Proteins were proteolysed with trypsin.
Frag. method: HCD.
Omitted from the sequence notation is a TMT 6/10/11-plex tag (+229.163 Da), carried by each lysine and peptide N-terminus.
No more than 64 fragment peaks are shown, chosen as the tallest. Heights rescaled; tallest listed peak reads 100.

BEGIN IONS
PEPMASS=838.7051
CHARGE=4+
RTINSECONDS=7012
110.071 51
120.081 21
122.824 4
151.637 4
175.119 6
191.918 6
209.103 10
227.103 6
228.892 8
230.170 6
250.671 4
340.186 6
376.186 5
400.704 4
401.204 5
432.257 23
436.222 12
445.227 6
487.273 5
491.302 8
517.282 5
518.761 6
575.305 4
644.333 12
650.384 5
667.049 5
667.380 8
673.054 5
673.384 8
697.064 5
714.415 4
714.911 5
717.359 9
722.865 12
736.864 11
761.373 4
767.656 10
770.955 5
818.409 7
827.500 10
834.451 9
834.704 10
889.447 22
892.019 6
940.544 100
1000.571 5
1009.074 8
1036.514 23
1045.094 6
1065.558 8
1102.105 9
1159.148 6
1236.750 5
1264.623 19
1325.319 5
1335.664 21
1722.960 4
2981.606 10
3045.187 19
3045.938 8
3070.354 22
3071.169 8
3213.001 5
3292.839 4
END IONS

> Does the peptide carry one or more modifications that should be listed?
Nope.

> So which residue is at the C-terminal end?
R (arginine).

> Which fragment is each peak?
mz,ion
110.071,immonium H
120.081,immonium F
175.119,y1
209.103,AH internal
227.103,PE internal
230.170,intact tag
340.186,PEL internal
376.186,FID internal
432.257,y4
517.282,b3
644.333,y6
650.384,y10^2
673.054,y16^3
673.384,y16^3 M+1
714.415,y11^2
714.911,y11^2 M+1
717.359,b5
736.864,b12^2
770.955,y12^2
818.409,b6
827.500,y13^2
834.451,parent-NH3^4
834.704,parent-NH3^4 M+1
889.447,b7
892.019,y14^2
940.544,y15^2
1009.074,y16^2
1036.514,b8
1102.105,y18^2
1264.623,b10
1335.664,b11

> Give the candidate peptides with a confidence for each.
TGEAETAFIDAHPELLQVQAKPDVASR (confidence 0.99)

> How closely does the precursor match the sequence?
Error +1.1 ppm vs. calculated m/z 838.7042.

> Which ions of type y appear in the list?
y1, y4, y6, y10, y11, y12, y13, y14, y15, y16 and y18.

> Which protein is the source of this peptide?
Pyruvate carboxylase (HWN39_01585, A0A7Y7QDN9), residues 438 to 464 (not unique: other genes encoding it, 1).